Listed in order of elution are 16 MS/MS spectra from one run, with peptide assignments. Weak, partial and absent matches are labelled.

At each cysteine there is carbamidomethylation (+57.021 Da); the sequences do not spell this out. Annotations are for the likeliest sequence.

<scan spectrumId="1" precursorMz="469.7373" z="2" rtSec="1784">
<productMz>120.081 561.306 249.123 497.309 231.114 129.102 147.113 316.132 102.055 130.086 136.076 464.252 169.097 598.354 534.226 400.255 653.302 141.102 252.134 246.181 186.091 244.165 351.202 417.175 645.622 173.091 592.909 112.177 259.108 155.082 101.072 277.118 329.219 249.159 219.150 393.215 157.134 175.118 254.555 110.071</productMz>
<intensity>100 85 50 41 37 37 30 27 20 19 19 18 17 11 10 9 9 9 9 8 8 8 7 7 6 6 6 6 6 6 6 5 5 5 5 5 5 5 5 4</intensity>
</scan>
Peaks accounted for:
| m/z | ion |
|---|---|
| 102.055 | a1+ |
| 120.081 | F immonium |
| 129.102 | y1-H2O+ |
| 130.086 | y1-NH3+ |
| 141.102 | internal PA-CO |
| 147.113 | y1+ |
| 169.097 | internal PA |
| 246.181 | y2+ |
| 249.123 | a2+ |
| 259.108 | b2-H2O+ |
| 277.118 | b2+ |
| 316.132 | internal PAM[Oxidation] |
| 329.219 | y3-CH4SO+ |
| 393.215 | y3+ |
| 400.255 | y4-CH4SO+ |
| 464.252 | y4+ |
| 497.309 | y5-CH4SO+ |
| 561.306 | y5+ |
| 598.354 | y6-CH4SO+ |
Hits: {"EFTPAM[Oxidation]VK": "99%"}
Explained intensity: 74%; Observed mass: 937.460 Da

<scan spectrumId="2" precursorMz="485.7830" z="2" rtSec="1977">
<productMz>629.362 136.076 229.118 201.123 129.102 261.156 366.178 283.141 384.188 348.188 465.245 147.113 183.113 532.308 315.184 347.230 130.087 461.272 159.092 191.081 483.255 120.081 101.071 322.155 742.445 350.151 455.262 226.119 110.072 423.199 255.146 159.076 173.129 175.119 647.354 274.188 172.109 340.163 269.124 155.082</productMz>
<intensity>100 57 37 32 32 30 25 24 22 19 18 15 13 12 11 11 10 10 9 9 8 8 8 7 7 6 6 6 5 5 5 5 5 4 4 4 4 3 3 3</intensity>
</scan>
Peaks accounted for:
| m/z | ion |
|---|---|
| 101.071 | Q immonium |
| 129.102 | y1-H2O+ |
| 130.087 | y1-NH3+ |
| 147.113 | y1+ |
| 201.123 | a2+ |
| 229.118 | b2+ |
| 283.141 | internal PGQ |
| 315.184 | y6++ |
| 347.230 | y3+ |
| 384.188 | internal PGQT |
| 483.255 | internal PGQTV |
| 532.308 | y5+ |
| 629.362 | y6+ |
| 742.445 | y7+ |
Hits: {"IDIPGQTVK": "99%"}
Explained intensity: 55%; Observed mass: 969.551 Da

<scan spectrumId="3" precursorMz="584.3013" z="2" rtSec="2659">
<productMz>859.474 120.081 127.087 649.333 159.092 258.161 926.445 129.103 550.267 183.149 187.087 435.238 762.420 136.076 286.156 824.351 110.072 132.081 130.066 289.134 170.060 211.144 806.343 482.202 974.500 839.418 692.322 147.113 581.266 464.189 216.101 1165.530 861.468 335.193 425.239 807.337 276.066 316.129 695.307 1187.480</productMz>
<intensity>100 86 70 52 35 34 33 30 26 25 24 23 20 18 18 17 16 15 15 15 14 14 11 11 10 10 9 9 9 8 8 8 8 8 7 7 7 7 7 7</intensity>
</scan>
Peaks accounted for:
| m/z | ion |
|---|---|
| 120.081 | F immonium |
| 129.103 | y1-H2O+ |
| 147.113 | y1+ |
| 335.193 | y3+ |
| 839.418 | y7+ |
| 926.445 | y8+ |
Hits: {"AGLSFDEITSK": "90%"}
Explained intensity: 21%; Observed mass: 1166.588 Da
Probable second peptide in the scan: VWEASGHVENFTDPLVDCKK, charge 4, m/z 583.53; its peaks: b2+ 286.156, y3+ 435.238, y4+ 550.267, y5+ 649.333, y6+ 762.420, y7+ 859.474, y8+ 974.500

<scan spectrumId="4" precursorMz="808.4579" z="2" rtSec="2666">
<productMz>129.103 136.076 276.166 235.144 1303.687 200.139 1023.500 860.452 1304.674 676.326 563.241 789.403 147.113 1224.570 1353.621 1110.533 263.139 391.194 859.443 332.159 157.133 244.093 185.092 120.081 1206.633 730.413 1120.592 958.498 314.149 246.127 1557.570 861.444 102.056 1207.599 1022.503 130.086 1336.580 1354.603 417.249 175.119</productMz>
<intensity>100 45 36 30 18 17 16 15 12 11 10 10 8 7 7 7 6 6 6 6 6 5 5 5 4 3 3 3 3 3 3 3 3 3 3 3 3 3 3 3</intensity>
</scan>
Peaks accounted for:
| m/z | ion |
|---|---|
| 102.056 | E immonium |
| 120.081 | F immonium |
| 129.103 | y1-H2O+ |
| 130.086 | y1-NH3+ |
| 147.113 | y1+ |
| 157.133 | a2+ |
| 730.413 | y6+ |
| 859.443 | y7+ |
| 1206.633 | y10+ |
| 1303.687 | y11+ |
Hits: {"IAKPSFIENNELLK": "90%"}
Explained intensity: 35%; Observed mass: 1614.901 Da
Probable second peptide in the scan: YVENSYAILGDDTR, charge 2, m/z 808.39; its peaks: y1+ 175.119, b2+ 263.139, y2+ 276.166, y3+ 391.194, y5+ 563.241, y6+ 676.326, y7+ 789.403, y8+ 860.452, y12+ 1353.621

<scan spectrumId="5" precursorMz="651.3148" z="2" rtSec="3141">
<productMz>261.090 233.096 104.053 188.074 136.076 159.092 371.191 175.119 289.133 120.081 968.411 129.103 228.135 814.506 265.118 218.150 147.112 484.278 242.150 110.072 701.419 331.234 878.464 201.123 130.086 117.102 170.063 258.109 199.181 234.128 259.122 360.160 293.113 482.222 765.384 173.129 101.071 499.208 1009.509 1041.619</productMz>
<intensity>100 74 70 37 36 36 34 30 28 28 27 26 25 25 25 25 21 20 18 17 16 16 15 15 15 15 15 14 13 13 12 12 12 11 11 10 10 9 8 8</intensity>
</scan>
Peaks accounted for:
| m/z | ion |
|---|---|
| 104.053 | M immonium |
| 120.081 | F immonium |
| 136.076 | Y immonium |
| 175.119 | y1+ |
| 265.118 | a2+ |
| 293.113 | b2+ |
| 765.384 | y6+ |
| 878.464 | y7+ |
| 1009.509 | y8+ |
Hits: {"EYMLINSFER": "90%"}
Explained intensity: 25%; Observed mass: 1300.615 Da
Probable second peptide in the scan: MEVQLQELIAK, charge 2, m/z 651.36; its peaks: y1+ 147.112, y2+ 218.150, b2+ 261.090, y3+ 331.234, b3+ 360.160, y6+ 701.419, y9+ 1041.619

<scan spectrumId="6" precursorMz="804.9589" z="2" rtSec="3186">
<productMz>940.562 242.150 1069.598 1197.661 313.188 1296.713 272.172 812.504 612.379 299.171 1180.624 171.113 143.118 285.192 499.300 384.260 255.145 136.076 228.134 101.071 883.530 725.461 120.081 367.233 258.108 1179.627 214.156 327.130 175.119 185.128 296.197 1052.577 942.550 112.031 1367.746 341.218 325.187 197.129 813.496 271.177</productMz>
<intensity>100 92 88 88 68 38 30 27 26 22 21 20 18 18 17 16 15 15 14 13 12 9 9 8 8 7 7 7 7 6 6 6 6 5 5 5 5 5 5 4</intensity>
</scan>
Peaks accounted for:
| m/z | ion |
|---|---|
| 101.071 | a2+ |
| 143.118 | internal GI-CO |
| 171.113 | internal GI |
| 175.119 | y1+ |
| 185.128 | internal IA |
| 214.156 | a3+ |
| 228.134 | internal VQ |
| 242.150 | b3+ |
| 255.145 | y2-NH3+ |
| 258.108 | internal QE |
| 272.172 | y2+ |
| 285.192 | a4+ |
| 299.171 | internal AVQ |
| 313.188 | b4+ |
| 325.187 | internal NLP |
| 341.218 | internal IIN |
| 499.300 | y4+ |
| 612.379 | y5+ |
| 725.461 | y6+ |
| 812.504 | y7+ |
| 883.530 | y8+ |
| 940.562 | y9+ |
| 1052.577 | y10-NH3+ |
| 1069.598 | y10+ |
| 1179.627 | y11-H2O+ |
| 1180.624 | y11-NH3+ |
| 1197.661 | y11+ |
| 1296.713 | y12+ |
| 1367.746 | y13+ |
Hits: {"AGIAVQEGASIINLPR": "99%"}
Explained intensity: 90%; Observed mass: 1607.903 Da

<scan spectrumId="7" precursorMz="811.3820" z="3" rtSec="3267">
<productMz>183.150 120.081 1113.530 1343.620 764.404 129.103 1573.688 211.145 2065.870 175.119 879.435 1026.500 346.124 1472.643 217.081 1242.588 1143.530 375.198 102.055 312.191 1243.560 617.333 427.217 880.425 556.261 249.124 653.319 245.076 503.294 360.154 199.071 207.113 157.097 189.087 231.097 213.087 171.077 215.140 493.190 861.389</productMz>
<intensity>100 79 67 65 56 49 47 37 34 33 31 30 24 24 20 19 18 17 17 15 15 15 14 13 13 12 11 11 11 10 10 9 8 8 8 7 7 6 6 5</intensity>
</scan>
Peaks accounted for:
| m/z | ion |
|---|---|
| 102.055 | E immonium |
| 120.081 | F immonium |
| 129.103 | a2+ |
| 157.097 | b2+ |
| 175.119 | y1+ |
| 183.150 | internal PL-CO |
| 189.087 | internal TD-CO |
| 199.071 | internal TD-H2O |
| 211.145 | internal PL |
| 213.087 | internal TE-H2O |
| 215.140 | internal LT |
| 217.081 | internal TD |
| 231.097 | internal TE |
| 245.076 | internal DE |
| 249.124 | internal FT |
| 312.191 | internal PLT |
| 346.124 | internal TDE |
| 375.198 | y3+ |
| 427.217 | internal PLTD |
| 493.190 | internal TDEF |
| 503.294 | y4+ |
| 556.261 | internal PLTDE |
| 617.333 | y5+ |
| 764.404 | y6+ |
| 879.435 | y7+ |
| 1026.500 | y8+ |
| 1113.530 | y9+ |
| 1242.588 | y10+ |
| 1343.620 | y11+ |
Hits: {"GVPLTDEFTETESFDFNKAER": "99%"}
Explained intensity: 80%; Observed mass: 2431.124 Da

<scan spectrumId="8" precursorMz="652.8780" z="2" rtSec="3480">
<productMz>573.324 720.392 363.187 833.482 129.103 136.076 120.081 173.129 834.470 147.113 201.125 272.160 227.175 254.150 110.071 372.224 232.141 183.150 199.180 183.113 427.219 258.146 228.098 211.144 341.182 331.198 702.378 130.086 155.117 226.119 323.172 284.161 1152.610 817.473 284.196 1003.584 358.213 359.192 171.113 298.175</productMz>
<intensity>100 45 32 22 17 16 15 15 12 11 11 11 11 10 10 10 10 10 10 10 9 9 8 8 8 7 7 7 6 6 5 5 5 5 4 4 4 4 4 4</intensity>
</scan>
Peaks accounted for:
| m/z | ion |
|---|---|
| 129.103 | y1-H2O+ |
| 130.086 | y1-NH3+ |
| 136.076 | Y immonium |
| 147.113 | y1+ |
| 258.146 | b2+ |
| 331.198 | a3+ |
| 341.182 | b3-H2O+ |
| 359.192 | b3+ |
| 833.482 | b7+ |
Hits: {"KETIVYVEPVK": "90%"}
Explained intensity: 20%; Observed mass: 1303.741 Da

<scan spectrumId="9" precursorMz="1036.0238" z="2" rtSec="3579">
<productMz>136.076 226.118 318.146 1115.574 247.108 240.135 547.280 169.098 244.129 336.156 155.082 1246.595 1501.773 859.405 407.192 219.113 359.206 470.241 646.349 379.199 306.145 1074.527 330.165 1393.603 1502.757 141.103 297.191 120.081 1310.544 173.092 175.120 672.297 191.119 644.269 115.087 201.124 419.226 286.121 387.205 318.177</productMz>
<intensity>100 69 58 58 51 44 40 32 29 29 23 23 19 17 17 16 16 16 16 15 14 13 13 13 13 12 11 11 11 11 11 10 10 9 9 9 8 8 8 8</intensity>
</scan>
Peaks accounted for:
| m/z | ion |
|---|---|
| 120.081 | F immonium |
| 136.076 | Y immonium |
| 141.103 | internal PA-CO |
| 155.082 | internal PG |
| 169.098 | internal PA |
| 173.092 | internal TA |
| 191.119 | internal AF-CO |
| 219.113 | internal AF |
| 226.118 | internal TAA-H2O |
| 240.135 | internal PAA |
| 244.129 | internal TAA |
| 247.108 | b2-H2O+ |
| 286.121 | internal PGM |
| 306.145 | internal AAY |
| 318.146 | b3-H2O+ |
| 318.177 | y3+ |
| 336.156 | b3+ |
| 379.199 | a4+ |
| 387.205 | internal PAAF |
| 407.192 | b4+ |
| 419.226 | y4+ |
| 470.241 | internal PGMLA |
| 547.280 | y6+ |
| 646.349 | y7+ |
| 1115.574 | y12+ |
| 1501.773 | y16+ |
Hits: {"YTAAYPAAFPGMLAVGATNGK": "90%"}
Explained intensity: 80%; Observed mass: 2070.033 Da

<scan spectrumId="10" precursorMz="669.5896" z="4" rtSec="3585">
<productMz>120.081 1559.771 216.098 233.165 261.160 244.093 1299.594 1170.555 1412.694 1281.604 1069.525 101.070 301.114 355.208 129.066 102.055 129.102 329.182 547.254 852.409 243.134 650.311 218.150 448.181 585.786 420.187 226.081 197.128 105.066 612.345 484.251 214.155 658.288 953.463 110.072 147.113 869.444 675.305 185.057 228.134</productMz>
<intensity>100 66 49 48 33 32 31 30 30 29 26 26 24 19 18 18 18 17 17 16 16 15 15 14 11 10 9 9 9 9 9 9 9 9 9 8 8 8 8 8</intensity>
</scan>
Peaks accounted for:
| m/z | ion |
|---|---|
| 101.070 | Q immonium |
| 102.055 | E immonium |
| 110.072 | H immonium |
| 120.081 | F immonium |
| 129.102 | y1-H2O+ |
| 147.113 | y1+ |
| 216.098 | a2+ |
| 218.150 | y2+ |
| 226.081 | b2-H2O+ |
| 228.134 | internal VQ |
| 233.165 | internal IF-CO |
| 243.134 | internal IE |
| 244.093 | b2+ |
| 261.160 | internal IF |
| 301.114 | b3+ |
| 329.182 | internal QIS |
| 355.208 | y3+ |
| 420.187 | a4+ |
| 448.181 | b4+ |
| 484.251 | y4+ |
| 547.254 | b5+ |
| 585.786 | y10++ |
| 612.345 | y5+ |
| 650.311 | y11++ |
| 658.288 | b6-NH3+ |
| 675.305 | b6+ |
| 852.409 | y7-NH3+ |
| 869.444 | y7+ |
| 1069.525 | y9+ |
| 1170.555 | y10+ |
| 1281.604 | y11-H2O+ |
| 1299.594 | y11+ |
| 1412.694 | y12+ |
| 1559.771 | y13+ |
Hits: {"NEGFVQISQIFIETAEQEKEHAK": "99%"}
Explained intensity: 93%; Observed mass: 2674.329 Da

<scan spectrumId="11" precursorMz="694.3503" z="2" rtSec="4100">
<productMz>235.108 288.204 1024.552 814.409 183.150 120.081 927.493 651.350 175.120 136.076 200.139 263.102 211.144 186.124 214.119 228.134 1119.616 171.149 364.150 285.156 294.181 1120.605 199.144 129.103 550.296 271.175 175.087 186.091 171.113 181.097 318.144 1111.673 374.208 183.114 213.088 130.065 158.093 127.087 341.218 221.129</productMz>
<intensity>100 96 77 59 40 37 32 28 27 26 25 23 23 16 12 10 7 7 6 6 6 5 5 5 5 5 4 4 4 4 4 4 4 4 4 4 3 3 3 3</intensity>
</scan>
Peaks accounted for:
| m/z | ion |
|---|---|
| 120.081 | F immonium |
| 136.076 | Y immonium |
| 158.093 | y1-NH3+ |
| 175.120 | y1+ |
| 183.150 | internal PL-CO |
| 211.144 | internal PL |
| 235.108 | a2+ |
| 263.102 | b2+ |
| 271.175 | y2-NH3+ |
| 288.204 | y2+ |
| 364.150 | b3+ |
| 374.208 | internal PLY |
| 550.296 | y4+ |
| 651.350 | y5+ |
| 814.409 | y6+ |
| 927.493 | y7+ |
| 1024.552 | y8+ |
Hits: {"DFTPLYTFDLR": "99%"}
Explained intensity: 80%; Observed mass: 1386.686 Da

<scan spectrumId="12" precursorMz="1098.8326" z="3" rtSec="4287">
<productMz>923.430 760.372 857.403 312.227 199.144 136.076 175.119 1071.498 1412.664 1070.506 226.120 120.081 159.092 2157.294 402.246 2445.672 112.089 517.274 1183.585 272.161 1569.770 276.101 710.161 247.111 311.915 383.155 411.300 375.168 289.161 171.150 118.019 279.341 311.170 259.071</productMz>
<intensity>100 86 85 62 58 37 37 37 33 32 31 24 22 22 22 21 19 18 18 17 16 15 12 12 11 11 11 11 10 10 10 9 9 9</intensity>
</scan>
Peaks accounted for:
| m/z | ion |
|---|---|
| 120.081 | F immonium |
| 136.076 | Y immonium |
| 159.092 | W immonium |
| 171.150 | a2+ |
| 175.119 | y1+ |
| 199.144 | b2+ |
| 226.120 | internal QP |
| 276.101 | internal QM[Oxidation] |
| 289.161 | y2+ |
| 312.227 | b3+ |
| 402.246 | y3+ |
| 411.300 | b4+ |
| 517.274 | y4+ |
| 760.372 | y6+ |
| 923.430 | y7+ |
| 1070.506 | y8+ |
| 1183.585 | y9+ |
| 1412.664 | y11+ |
Hits: {"VVLVMQPQSQM[Oxidation]EEM[Oxidation]GYNDLFYGWDLNR": "35%", "VVLVM[Oxidation]QPQSQMEEM[Oxidation]GYNDLFYGWDLNR": "30%", "VVLVM[Oxidation]QPQSQM[Oxidation]EEMGYNDLFYGWDLNR": "25%"}
Observed mass: 3293.476 Da

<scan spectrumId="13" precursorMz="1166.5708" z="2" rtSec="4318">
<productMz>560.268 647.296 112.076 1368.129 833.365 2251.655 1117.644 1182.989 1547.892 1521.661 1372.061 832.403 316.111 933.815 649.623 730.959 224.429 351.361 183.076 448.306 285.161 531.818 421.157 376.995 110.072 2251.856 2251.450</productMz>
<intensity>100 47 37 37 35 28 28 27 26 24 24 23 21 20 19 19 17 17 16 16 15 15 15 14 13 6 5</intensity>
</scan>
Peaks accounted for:
| m/z | ion |
|---|---|
| 183.076 | b2-H2O+ |
| 316.111 | b3+ |
| 560.268 | y5+ |
| 647.296 | y6+ |
| 833.365 | y7+ |
Hits: {"EADLTGILNGVDTSIWSPSNDK": "60%"}
Observed mass: 2331.127 Da

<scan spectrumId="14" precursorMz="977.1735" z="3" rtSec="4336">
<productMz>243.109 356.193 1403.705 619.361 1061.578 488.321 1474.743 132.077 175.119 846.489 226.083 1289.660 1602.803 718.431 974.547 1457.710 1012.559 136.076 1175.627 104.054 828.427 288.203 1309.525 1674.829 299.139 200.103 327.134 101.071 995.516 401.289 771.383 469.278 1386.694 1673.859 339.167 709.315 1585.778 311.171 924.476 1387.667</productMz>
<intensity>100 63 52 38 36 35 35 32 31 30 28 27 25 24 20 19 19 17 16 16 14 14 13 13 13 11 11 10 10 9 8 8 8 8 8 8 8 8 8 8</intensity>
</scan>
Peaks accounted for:
| m/z | ion |
|---|---|
| 101.071 | Q immonium |
| 104.054 | M immonium |
| 175.119 | y1+ |
| 200.103 | internal AQ |
| 226.083 | b2-NH3+ |
| 243.109 | b2+ |
| 288.203 | y2+ |
| 339.167 | b3-NH3+ |
| 356.193 | b3+ |
| 401.289 | y3+ |
| 469.278 | b4+ |
| 488.321 | y4+ |
| 619.361 | y5+ |
| 718.431 | y6+ |
| 828.427 | b8+ |
| 846.489 | y7+ |
| 924.476 | b9-NH3+ |
| 974.547 | y8+ |
| 995.516 | b10-NH3+ |
| 1061.578 | y9+ |
| 1175.627 | y10+ |
| 1289.660 | y11+ |
| 1386.694 | y12-NH3+ |
| 1403.705 | y12+ |
| 1457.710 | y13-NH3+ |
| 1474.743 | y13+ |
| 1585.778 | y14-NH3+ |
| 1602.803 | y14+ |
| 1673.859 | y15+ |
Hits: {"NQILSNTGIAMLAQANNNSQQVMSLLR": "99%"}
Explained intensity: 83%; Observed mass: 2928.499 Da

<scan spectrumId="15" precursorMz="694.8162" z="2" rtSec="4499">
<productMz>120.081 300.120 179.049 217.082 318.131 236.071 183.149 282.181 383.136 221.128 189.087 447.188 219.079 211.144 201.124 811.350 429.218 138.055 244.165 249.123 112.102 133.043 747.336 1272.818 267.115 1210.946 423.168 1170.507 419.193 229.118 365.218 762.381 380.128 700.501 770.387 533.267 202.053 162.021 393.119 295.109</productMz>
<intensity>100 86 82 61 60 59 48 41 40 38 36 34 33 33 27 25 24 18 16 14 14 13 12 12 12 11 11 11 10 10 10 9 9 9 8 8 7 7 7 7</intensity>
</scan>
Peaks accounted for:
| m/z | ion |
|---|---|
| 120.081 | F immonium |
| 133.043 | C(cam) immonium |
| 179.049 | y1+ |
| 183.149 | internal LP-CO |
| 189.087 | a2+ |
| 211.144 | internal LP |
| 217.082 | b2+ |
| 219.079 | internal AM[Oxidation] |
| 221.128 | internal TF-CO |
| 236.071 | y2+ |
| 249.123 | internal TF |
| 282.181 | internal PIA |
| 300.120 | b3-H2O+ |
| 318.131 | b3+ |
| 383.136 | y3+ |
| 423.168 | internal AM[Oxidation]FG |
| 429.218 | internal PIAM[Oxidation] |
| 447.188 | b4-H2O+ |
| 811.350 | y7+ |
Hits: {"SETFLPIAM[Oxidation]FGC": "99%"}
Explained intensity: 78%; Observed mass: 1387.618 Da

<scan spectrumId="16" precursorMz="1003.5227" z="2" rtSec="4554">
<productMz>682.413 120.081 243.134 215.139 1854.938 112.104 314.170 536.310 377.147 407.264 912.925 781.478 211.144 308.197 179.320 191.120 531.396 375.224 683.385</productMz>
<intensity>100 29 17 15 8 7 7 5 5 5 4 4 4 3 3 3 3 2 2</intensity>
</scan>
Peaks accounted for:
| m/z | ion |
|---|---|
| 120.081 | F immonium |
| 211.144 | internal PL |
| 215.139 | a2+ |
| 243.134 | b2+ |
| 308.197 | internal PPL |
| 314.170 | b3+ |
| 375.224 | y3+ |
| 377.147 | internal FGGD |
| 407.264 | internal VPPL |
| 536.310 | internal PPLVE |
| 682.413 | y6+ |
| 781.478 | y7+ |
Hits: {"ELAFFGGDLSGMVPPLVEK": "90%"}
Explained intensity: 87%; Observed mass: 2005.031 Da

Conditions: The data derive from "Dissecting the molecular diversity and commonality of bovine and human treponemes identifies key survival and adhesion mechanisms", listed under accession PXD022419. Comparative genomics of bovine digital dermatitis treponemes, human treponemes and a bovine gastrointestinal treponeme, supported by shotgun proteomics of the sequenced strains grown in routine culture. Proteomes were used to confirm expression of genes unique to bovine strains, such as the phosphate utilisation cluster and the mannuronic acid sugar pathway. Conditions of this sample: organism: Treponema pedis; material: cell pellet. Proteolytic enzyme: trypsin. The data come from Q Exactive.